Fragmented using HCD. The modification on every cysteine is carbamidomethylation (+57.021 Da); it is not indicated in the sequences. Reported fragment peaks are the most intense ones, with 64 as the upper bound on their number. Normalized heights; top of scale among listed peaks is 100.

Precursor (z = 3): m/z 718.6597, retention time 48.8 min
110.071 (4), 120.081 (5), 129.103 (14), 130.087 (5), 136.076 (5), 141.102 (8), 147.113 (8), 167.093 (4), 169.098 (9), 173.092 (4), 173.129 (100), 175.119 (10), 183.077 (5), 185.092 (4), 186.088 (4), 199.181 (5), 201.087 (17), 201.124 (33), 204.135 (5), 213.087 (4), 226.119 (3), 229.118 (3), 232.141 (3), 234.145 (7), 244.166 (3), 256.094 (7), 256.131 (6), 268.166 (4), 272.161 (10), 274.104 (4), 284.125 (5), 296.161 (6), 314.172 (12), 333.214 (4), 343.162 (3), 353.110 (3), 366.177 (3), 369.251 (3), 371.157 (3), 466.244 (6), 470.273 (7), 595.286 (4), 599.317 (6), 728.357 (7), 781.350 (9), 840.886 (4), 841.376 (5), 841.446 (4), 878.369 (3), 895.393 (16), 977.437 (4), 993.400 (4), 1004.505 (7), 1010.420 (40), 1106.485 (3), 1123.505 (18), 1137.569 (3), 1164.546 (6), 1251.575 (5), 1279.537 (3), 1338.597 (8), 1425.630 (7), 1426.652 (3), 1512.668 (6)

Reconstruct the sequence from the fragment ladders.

Precursor at m/z 718.6597 and 3+, hence neutral mass 2152.957 Da.

y ladder, read from the C-terminal end, beginning with water plus a proton (19.018):
y1 147.113: +128.095 = K
y2 234.145: +87.032 = S
y3 333.214: +99.069 = V
y4 470.273: +137.059 = H
y5 599.317: +129.044 = E
y6 728.357: +129.040 = E
y7 841.446: +113.089 = L/I
y8 1004.505: +163.059 = Y
y9 1164.546: +160.041 = C(+57.02)
y10 1251.575: +87.029 = S
y11 1338.597: +87.022 = S
y12 1425.630: +87.033 = S
y13 1512.668: +87.038 = S
The whole peptide (MH+) lies 641.30 above the last y ion, matching a gap that this step does not resolve

For the b series, read from the N-terminus and start from a proton (1.007):
b2 201.124: +200.117 = possibly L/I + S, or T + V
b3 272.161: +71.037 = A

b 272.161 plus y 1512.668 differs from the neutral mass plus two protons by 370.14 = a gap that this step does not resolve

Combined: [gap 200.117]A[gap 370.14]SSSSCYLEEHVSK. These steps give only the mass of each gap. Mass does not tell L from I, so L stands for either.

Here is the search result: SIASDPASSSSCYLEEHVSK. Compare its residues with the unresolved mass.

The gap of 200.117 is SI, calculated 200.116.
The gap of 370.14 is SDPA, calculated 370.149.
Peptide mass: 2152.958 Da (calculated).

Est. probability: 99%
Explained peaks:
110.07: immonium H
129.10: y1-18
130.09: y1-17
136.08: immonium Y
141.10: int. PA-28
147.11: y1
169.10: int. PA
173.13: a2
185.09: int. DP-28
201.12: b2
213.09: int. DP
234.15: y2
244.17: a3
256.09: int. ASD-18
256.13: int. PAS
272.16: b3
274.10: int. ASD
284.13: int. DPA
333.21: y3
343.16: int. PASS
366.18: int. EHV
371.16: int. ASDP
470.27: y4
599.32: y5
728.36: y6
840.89: y15(2+)
841.45: y7
977.44: y18(2+)
1004.51: y8
1164.55: y9
1251.58: y10
1338.60: y11
1425.63: y12
1512.67: y13